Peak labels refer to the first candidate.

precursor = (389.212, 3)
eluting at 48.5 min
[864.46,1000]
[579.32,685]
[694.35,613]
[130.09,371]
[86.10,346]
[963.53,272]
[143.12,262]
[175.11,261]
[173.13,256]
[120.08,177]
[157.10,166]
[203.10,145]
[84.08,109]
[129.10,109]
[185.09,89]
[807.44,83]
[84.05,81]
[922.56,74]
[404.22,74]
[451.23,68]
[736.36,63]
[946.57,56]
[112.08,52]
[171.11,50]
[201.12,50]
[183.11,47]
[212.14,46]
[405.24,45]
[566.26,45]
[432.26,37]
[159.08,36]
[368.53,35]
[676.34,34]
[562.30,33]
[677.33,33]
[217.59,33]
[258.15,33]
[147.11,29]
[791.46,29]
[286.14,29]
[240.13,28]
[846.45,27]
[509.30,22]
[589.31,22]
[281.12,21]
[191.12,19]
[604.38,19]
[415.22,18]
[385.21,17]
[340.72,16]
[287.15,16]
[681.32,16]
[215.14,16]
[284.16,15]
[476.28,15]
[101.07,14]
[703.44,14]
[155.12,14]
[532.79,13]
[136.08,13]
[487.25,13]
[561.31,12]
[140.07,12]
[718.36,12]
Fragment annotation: Imm-E-18 (84.05); Imm-K-17 (84.08); Imm-L/I (86.10); Imm-F (120.08); y1-18 (129.10); y1-17 (130.09); internal GI-28 (143.12); y1 (147.11); internal VG (157.10); internal GI (171.11); internal TV-28 (173.13); a2 (175.11); internal TV-18 (183.11); b2-18 (185.09); internal TV (201.12); b2 (203.10); y2-18 (258.15); b3-18 (284.16); internal GID (286.14); internal VGID (385.21); y6^2 (404.22); y3 (432.26); y9^2 (532.79); y4-18 (561.31); y4-17 (562.30); y4 (579.32); y5-18 (676.34); y5-17 (677.33); y5 (694.35); y6 (807.44); y7-18 (846.45); y7 (864.46); y8 (963.53)
First choice: TTVGIDFREK (0.99)
PTMs: none | Elemental formula: C51H84N14O17 | Intensity explained: 86% | Bond coverage: 8 of 9 | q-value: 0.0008 | Observed mass: 1164.614 Da

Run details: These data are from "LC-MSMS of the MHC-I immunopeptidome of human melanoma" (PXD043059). Material from Homo sapiens was analysed. These are peptides measured without any protease digest. Instrument used: orbitrap.